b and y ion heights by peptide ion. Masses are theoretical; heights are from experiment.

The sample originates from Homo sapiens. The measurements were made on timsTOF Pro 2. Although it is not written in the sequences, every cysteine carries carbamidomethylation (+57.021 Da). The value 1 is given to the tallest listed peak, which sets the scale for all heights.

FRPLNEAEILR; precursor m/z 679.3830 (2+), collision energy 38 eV
304.177 | 0.973 b2
514.314 | 0.748 b4
601.367 | 0.342 y5
757.399 | 0.234 b6
828.436 | 0.414 b7
844.452 | 0.631 y7
1054.589 | 0.973 y9
1070.563 | 1.000 b9
1183.647 | 0.090 b10

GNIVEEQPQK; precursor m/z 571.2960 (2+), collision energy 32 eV
275.171 | 1.000 y2
372.224 | 0.802 y3
500.283 | 0.085 y4
629.325 | 0.660 y5
758.368 | 0.434 y6
857.436 | 0.783 y7

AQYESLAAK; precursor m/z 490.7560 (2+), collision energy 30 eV
218.150 | 0.249 y2
289.187 | 0.266 y3
402.271 | 0.225 y4
489.303 | 0.532 y5
579.241 | 0.215 b5
618.346 | 0.727 y6
763.362 | 0.078 b7
781.409 | 1.000 y7
909.468 | 0.136 y8

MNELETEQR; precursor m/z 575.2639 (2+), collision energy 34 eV
533.268 | 1.000 y4
662.310 | 0.680 y5
775.394 | 0.623 y6
904.437 | 0.451 y7
1018.480 | 0.574 y8

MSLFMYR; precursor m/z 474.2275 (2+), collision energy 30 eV
338.182 | 0.155 y2
469.223 | 0.301 y3
616.291 | 1.000 y4
729.375 | 0.461 y5
816.407 | 0.845 y6

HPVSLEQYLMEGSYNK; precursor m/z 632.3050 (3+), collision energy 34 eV
334.187 | 0.214 b3
396.206 | 0.929 b7^2
421.219 | 0.319 b4
424.219 | 0.305 y3
477.738 | 0.462 b8^2
511.251 | 0.438 y4
534.280 | 0.348 b9^2
534.303 | 0.348 b5
552.755 | 0.548 y9^2
568.273 | 0.381 y5
663.346 | 0.267 b6
692.832 | 0.386 b12^2
697.315 | 0.471 y6
791.405 | 0.457 b7
828.356 | 1.000 y7
941.440 | 0.586 y8
954.468 | 0.552 b8
1067.552 | 0.700 b9
1104.503 | 0.357 y9
1198.593 | 0.100 b10

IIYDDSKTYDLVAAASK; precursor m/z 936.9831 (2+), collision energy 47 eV
234.145 | 1.000 y2
447.256 | 0.729 y5
659.409 | 0.162 y7
774.436 | 0.176 y8
937.499 | 0.919 y9
1214.558 | 0.635 b10

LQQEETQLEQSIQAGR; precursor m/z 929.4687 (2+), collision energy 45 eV
242.150 | 0.450 b2
303.178 | 0.550 y3
370.208 | 0.504 b3
431.236 | 1.000 y4
499.251 | 0.527 b4
544.320 | 0.713 y5
628.294 | 0.644 b5
631.352 | 0.922 y6
729.341 | 0.070 b6
759.411 | 0.349 y7
857.400 | 0.333 b7
888.453 | 0.426 y8
970.484 | 0.287 b8
1001.537 | 0.481 y9
1099.527 | 0.171 b9
1129.596 | 0.178 y10
1227.585 | 0.357 b10
1230.644 | 0.163 y11
1314.617 | 0.612 b11
1359.686 | 0.310 y12
1427.701 | 0.450 b12
1488.729 | 0.372 y13
1555.760 | 0.473 b13
1616.787 | 0.535 y14

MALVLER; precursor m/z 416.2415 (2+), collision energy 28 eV
203.085 | 0.302 b2
316.169 | 0.516 b3
417.246 | 1.000 y3
516.314 | 0.691 y4
629.398 | 0.512 y5
700.435 | 0.481 y6